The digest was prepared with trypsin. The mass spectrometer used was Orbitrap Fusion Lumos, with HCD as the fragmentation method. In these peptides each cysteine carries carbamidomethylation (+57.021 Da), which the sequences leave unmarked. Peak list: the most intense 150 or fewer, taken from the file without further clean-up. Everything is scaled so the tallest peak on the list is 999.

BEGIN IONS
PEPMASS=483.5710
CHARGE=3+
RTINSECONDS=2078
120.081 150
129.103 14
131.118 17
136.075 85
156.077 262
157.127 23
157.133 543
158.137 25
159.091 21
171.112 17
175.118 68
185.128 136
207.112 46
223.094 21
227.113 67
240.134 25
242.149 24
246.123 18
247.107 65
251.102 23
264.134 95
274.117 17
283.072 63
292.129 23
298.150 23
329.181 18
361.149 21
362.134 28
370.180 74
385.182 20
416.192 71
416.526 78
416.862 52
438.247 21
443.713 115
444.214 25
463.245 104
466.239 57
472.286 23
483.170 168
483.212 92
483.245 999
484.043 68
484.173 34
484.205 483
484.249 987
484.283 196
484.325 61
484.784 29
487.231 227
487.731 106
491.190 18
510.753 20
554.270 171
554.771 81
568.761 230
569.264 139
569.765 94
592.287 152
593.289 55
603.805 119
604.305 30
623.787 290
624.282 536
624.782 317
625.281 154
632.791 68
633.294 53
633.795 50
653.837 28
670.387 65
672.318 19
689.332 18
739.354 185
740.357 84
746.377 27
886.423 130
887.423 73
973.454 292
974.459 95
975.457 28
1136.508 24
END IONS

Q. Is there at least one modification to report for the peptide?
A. No reportable modification.

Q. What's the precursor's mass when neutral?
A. A neutral mass of 1447.691 Da follows from (m/z − 1.00728) × 3.

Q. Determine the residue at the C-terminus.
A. R = arginine.

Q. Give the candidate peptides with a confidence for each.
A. ALQYSFFECKR (almost certain)

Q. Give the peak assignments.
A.
m/z 120.081: immonium F
m/z 136.075: immonium Y
m/z 157.133: a2+
m/z 158.137: a2+ isotope
m/z 175.118: y1+
m/z 185.128: b2+
m/z 242.149: internal-LQ
m/z 251.102: internal-YS
m/z 264.134: internal-QY-CO
m/z 292.129: internal-QY
m/z 370.180: y5++
m/z 443.713: y6++
m/z 444.214: y6++ isotope
m/z 463.245: y3+
m/z 487.231: y7++
m/z 487.731: y7++ isotope
m/z 568.761: y8++
m/z 569.264: y8++ isotope
m/z 569.765: y8++ 2nd isotope
m/z 592.287: y4+
m/z 593.289: y4+ isotope
m/z 623.787: y9-H2O++
m/z 624.282: y9-NH3++
m/z 624.782: y9-NH3++ isotope
m/z 625.281: y9-NH3++ 2nd isotope
m/z 632.791: y9++
m/z 633.294: y9++ isotope
m/z 633.795: y9++ 2nd isotope
m/z 689.332: y10++
m/z 739.354: y5+
m/z 740.357: y5+ isotope
m/z 886.423: y6+
m/z 887.423: y6+ isotope
m/z 973.454: y7+
m/z 974.459: y7+ isotope
m/z 975.457: y7+ 2nd isotope
m/z 1136.508: y8+

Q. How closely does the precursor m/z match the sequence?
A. Referenced to the computed m/z of 483.5712, the error is -0.4 ppm.

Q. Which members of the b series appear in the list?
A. b2.

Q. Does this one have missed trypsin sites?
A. Count: 1. Location: after K10.

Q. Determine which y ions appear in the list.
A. y1, y3, y4, y5, y6, y7, y8, y9 and y10.